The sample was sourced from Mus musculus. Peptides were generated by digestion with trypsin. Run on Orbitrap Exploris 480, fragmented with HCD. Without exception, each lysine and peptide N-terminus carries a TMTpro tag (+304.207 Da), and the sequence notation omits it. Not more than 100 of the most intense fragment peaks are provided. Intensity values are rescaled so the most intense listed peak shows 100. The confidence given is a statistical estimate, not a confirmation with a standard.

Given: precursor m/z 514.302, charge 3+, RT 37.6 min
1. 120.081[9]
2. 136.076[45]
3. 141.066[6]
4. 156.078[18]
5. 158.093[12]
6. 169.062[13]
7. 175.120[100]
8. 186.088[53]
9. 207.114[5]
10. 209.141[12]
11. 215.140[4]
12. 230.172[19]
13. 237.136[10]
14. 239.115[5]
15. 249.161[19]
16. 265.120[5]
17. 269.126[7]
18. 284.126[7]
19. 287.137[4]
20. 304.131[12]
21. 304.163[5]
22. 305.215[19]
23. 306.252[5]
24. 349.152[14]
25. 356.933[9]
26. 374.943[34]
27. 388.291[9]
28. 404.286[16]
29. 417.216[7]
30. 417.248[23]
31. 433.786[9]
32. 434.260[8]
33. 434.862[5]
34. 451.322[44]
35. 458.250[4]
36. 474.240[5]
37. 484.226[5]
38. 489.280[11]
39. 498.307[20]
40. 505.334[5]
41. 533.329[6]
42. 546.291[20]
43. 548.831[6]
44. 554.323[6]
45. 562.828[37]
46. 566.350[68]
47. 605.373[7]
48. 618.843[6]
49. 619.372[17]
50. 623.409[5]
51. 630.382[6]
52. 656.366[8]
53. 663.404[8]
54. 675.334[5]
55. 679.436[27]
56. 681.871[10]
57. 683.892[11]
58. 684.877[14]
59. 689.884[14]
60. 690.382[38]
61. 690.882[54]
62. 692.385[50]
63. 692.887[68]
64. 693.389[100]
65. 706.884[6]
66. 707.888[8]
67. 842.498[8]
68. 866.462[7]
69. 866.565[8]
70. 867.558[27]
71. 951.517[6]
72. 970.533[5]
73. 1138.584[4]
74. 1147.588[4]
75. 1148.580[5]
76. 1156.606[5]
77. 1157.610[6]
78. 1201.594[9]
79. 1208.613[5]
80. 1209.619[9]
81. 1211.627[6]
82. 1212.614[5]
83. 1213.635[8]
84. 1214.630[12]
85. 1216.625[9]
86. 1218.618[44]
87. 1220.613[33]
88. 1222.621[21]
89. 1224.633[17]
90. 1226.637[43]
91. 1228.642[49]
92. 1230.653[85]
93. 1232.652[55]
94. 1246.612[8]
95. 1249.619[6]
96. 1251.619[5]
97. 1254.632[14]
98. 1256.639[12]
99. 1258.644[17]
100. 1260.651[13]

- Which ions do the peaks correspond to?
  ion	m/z
y1 +R	175.120
y2 +E	304.163
y3 +L	417.248
y4 +E	546.291
y5 +E	675.334
y6++ +K	554.323
b1 +E	434.260
b2 +K	866.565
b2++	433.786
b3++ +E	498.307
b4++ +E	562.828
b5++ +L	619.372
b6++ +E	683.892
y1-NH3	158.093
y2-NH3	287.137
whole tag	305.215

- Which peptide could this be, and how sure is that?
  EKEELER
Match probability: 0.99
Not ruled out: none found

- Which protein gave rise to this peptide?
  Calcium-dependent secretion activator 1 (Cadps, Q80TJ1), residues 99 to 105; number of other genes with the same peptide: 2.

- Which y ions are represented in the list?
  y1, y2, y3, y4, y5 and y6.